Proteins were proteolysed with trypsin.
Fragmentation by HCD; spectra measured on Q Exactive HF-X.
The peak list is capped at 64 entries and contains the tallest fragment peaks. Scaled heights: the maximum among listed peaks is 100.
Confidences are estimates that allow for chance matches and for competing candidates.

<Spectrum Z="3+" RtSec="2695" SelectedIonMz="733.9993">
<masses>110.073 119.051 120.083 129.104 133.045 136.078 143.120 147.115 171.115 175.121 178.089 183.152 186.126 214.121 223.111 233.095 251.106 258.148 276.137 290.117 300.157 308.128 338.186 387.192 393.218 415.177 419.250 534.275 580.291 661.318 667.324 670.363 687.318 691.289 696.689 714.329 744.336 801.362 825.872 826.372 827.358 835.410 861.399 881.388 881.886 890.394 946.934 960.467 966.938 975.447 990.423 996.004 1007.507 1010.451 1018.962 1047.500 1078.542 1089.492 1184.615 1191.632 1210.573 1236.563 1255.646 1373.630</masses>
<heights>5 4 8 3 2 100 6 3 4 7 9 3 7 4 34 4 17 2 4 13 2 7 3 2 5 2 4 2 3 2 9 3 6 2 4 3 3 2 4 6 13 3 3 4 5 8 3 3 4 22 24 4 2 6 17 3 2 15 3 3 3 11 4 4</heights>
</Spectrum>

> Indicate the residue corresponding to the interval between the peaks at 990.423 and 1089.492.
Observed difference: 99.069. Matching residue: valine (V). Residue mass: 99.068.

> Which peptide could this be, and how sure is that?
- YSGLEYNHFVYC[+57.0215]SNQYR | very strong

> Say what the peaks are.
110.073 (imm. H) | 120.083 (imm. F) | 133.045 (imm. C(cam)) | 136.078 (imm. Y) | 143.120 (int. GL-28) | 171.115 (int. GL) | 175.121 (y1) | 223.111 (a2) | 233.095 (b2-18) | 251.106 (b2) | 258.148 (int. SGL) | 290.117 (b3-18) | 300.157 (int. GLE) | 308.128 (b3) | 338.186 (y2) | 387.192 (int. SGLE) | 415.177 (int. YNH) | 580.291 (y4) | 667.324 (y5) | 687.318 (b11(2+)) | 744.336 (y11(2+)) | 825.872 (y12(2+)) | 826.372 (y12(2+) isotope) | 881.388 (y13-18(2+)) | 881.886 (y13-17(2+)) | 890.394 (y13(2+)) | 946.934 (y14(2+)) | 966.938 (y15-17(2+)) | 975.447 (y15(2+)) | 990.423 (y7) | 1010.451 (y16-17(2+)) | 1018.962 (y16(2+)) | 1089.492 (y8) | 1210.573 (b10) | 1236.563 (y9) | 1373.630 (b11)

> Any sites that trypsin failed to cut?
Missed sites: 0.

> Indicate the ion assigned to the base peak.
Identity of m/z 136.078: imm. Y - the immonium ion of tyrosine.